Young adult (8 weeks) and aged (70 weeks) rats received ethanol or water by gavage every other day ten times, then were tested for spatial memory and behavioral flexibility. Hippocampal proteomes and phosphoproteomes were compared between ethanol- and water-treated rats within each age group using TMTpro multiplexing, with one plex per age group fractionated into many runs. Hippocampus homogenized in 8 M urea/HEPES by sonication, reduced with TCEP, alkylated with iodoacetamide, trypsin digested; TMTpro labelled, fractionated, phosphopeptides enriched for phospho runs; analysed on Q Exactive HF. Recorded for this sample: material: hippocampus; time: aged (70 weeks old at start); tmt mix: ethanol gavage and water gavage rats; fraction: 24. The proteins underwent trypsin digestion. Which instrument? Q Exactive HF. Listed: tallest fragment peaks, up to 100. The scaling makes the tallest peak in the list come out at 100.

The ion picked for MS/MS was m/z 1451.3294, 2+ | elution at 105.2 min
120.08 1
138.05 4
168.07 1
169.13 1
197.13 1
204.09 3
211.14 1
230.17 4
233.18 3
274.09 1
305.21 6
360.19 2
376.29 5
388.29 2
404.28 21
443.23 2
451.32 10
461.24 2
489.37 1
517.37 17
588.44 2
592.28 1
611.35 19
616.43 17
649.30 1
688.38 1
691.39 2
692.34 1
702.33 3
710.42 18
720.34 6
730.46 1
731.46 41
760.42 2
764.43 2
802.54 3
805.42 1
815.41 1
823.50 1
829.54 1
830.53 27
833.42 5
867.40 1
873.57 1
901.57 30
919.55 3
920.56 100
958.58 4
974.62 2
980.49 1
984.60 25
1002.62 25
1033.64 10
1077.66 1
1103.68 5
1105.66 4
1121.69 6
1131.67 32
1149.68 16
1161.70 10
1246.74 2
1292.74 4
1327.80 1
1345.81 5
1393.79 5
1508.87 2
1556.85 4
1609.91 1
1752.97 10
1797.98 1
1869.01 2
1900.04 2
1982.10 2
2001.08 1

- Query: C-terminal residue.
  Lysine, symbol K.

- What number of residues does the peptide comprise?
  The peptide has 21 residues.

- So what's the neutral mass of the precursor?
  Neutral mass: 2900.644 Da; formula: (m/z − 1.00728) × 2.

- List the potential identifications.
  * [TMTpro]-VLVDVATFPVYTMGAIPIVC[Carbamidomethyl]K[TMTpro] (prob. 99%)

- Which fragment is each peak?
  920.56 is y5, 731.46 is b4, 1131.67 is b8-H2O, 901.57 is b6, 830.53 is b5, 984.60 is b7-H2O, 1002.62 is b7, 404.28 is b1, 611.35 is y2, 710.42 is y3, 616.43 is b3, 517.37 is b2, 1149.68 is b8, 1752.97 is y13, 1033.64 is y6, 1161.70 is y8, 451.32 is y1, 1121.69 is a8, 305.21 is intact tag, 376.29 is a1, 1345.81 is b10, 1393.79 is y10, 1292.74 is y9, 1556.85 is y11, 802.54 is a5, 1869.01 is b15, 1508.87 is b11, 461.24 is int. PVYT, 1982.10 is b16, 974.62 is a7, 1246.74 is b9, 360.19 is int. PVY, 1900.04 is y14, 588.44 is a3, 649.30 is int. PVYTMG, 489.37 is a2, 197.13 is int. PV, 211.14 is int. IP, 873.57 is a6, 823.50 is y4, 120.08 is F immonium, 592.28 is int. PVYTM, 1609.91 is b12, 2001.08 is y15, 1327.80 is b10-H2O, 1797.98 is b14, 169.13 is int. PV-CO

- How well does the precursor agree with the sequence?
  The computed m/z is 1451.3275; the error is therefore +1.3 ppm.

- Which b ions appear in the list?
  b1, b2, b3, b4, b5, b6, b7, b8, b9, b10, b11, b12, b14, b15 and b16.

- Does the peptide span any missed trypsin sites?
  No site was missed.

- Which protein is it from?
  Endonuclease domain containing 1 (Endod1, D3ZIP8), residues 433 to 453.